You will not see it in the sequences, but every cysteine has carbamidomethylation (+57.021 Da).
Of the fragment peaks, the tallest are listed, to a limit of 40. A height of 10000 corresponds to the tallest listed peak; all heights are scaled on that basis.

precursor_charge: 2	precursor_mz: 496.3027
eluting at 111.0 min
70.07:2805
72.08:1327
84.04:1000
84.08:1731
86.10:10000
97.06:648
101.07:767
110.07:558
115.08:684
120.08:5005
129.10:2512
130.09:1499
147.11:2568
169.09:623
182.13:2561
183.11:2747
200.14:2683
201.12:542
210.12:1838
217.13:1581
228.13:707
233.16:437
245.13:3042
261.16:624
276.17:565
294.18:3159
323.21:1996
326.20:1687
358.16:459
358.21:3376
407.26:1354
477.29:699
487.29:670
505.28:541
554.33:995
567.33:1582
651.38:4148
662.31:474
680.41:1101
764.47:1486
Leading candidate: QVLPFLFK [99%]
Modifications: none
Formula: C51H78N10O10
Calculated monoisotopic mass: 990.5902 Da
Error: +0.6 ppm
Backbone bonds with an ion: 6 of 7
Precursor neutral mass: 990.591 Da
Identified fragments: 70.07 imm. P, 72.08 imm. V, 84.04 imm. Q-NH3, 84.08 imm. K-NH3, 86.10 imm. L/I, 101.07 a1+, 120.08 imm. F, 129.10 y1-H2O+, 130.09 y1-NH3+, 147.11 y1+, 200.14 a2+, 210.12 b2-H2O+, 217.13 int PF-CO, 228.13 b2+, 233.16 int FL-CO, 245.13 int PF, 261.16 int FL, 276.17 y2-H2O+, 294.18 y2+, 323.21 b3-H2O+, 326.20 y5++, 358.21 int LPF, 407.26 y3+, 487.29 parent-H2O++, 505.28 int PFLF, 554.33 y4+, 567.33 b5-H2O+, 651.38 y5+, 680.41 b6-H2O+, 764.47 y6+

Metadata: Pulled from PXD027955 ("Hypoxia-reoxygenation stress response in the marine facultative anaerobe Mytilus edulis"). Source species: Mytilus edulis. Conditions of this sample: material: digestive gland mitochondria; extract: phosphoprotein enrichment; treatment: hypoxia-reoxygenation (10 min anoxia, 15 min reoxygenation). Digestion was done with trypsin. Instrument | Q Exactive.